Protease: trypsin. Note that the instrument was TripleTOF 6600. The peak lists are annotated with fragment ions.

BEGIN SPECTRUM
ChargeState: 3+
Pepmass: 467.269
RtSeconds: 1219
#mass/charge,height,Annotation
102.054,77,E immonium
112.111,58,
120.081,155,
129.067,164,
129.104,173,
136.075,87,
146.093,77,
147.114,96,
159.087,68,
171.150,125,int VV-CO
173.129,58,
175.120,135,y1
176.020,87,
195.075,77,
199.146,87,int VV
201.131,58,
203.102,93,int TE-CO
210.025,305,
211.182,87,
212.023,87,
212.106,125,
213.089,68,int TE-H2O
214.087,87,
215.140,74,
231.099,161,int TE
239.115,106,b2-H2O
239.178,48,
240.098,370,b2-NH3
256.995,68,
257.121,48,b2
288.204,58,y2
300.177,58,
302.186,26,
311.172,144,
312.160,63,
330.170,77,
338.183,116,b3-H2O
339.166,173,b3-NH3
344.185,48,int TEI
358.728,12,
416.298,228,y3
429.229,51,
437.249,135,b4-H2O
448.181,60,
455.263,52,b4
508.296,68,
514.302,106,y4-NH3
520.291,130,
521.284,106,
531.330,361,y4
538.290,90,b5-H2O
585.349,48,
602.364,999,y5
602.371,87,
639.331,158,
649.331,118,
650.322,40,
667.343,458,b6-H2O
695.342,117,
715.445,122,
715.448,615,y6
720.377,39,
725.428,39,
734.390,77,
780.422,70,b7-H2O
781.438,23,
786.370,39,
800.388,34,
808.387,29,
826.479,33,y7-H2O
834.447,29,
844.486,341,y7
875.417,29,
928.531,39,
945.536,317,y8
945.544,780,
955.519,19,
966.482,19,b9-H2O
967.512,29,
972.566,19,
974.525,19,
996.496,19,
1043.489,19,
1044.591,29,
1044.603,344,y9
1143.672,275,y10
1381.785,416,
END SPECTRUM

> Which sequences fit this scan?
QQVVTEIADKLR
Certainty: 99%

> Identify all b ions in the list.
b2 and b4.

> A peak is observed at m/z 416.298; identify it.
m/z 416.298 represents y3, namely the last 3 residues (KLR), charge 1+.

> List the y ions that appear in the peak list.
y1, y2, y3, y4, y5, y6, y7, y8, y9 and y10.